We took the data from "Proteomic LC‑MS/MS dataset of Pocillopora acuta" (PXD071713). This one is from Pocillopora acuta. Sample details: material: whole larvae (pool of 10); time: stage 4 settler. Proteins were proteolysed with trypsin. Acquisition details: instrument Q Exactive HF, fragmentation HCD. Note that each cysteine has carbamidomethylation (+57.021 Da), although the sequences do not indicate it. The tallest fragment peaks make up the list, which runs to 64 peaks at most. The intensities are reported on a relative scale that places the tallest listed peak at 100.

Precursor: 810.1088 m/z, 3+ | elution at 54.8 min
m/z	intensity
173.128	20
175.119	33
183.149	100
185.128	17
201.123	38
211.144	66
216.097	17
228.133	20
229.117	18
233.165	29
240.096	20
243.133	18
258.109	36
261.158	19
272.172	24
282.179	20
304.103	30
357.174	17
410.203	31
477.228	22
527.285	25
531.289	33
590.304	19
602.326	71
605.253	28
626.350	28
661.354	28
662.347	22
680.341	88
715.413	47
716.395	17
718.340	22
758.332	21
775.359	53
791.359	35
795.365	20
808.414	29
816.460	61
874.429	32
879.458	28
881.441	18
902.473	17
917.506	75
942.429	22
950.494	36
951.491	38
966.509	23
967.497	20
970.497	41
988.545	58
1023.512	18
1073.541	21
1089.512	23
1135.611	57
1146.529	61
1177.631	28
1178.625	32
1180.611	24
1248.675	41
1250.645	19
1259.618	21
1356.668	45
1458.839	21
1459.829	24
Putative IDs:
* EQIGVVSQEPILFATTIAENIR (prob. 99%)
Modifications: none; Observed mass: 2427.305 Da; Residues whose order the peaks leave open: E1-Q2, I3-V5, S7-E9, P10-I11, E19-I21
Ion assignments:
- y1, 175.119
- y4, 531.289
- y5, 602.326
- y6, 715.413
- y7, 816.460
- y8, 917.506
- y9, 988.545
- y10, 1135.611
- y13, 1458.839
- b2, 258.109
- b5, 527.285
- b6, 626.350
- b9, 970.497
- b11, 1180.611
- b2-H2O, 240.096
- b4-H2O, 410.203
Looks chimeric with: YLM[Oxidation]AGTSLLPIAGGIAAFAIDQSK/3 at m/z 808.77, with y4 477.228, y6 661.354, y8 879.458, y9 950.494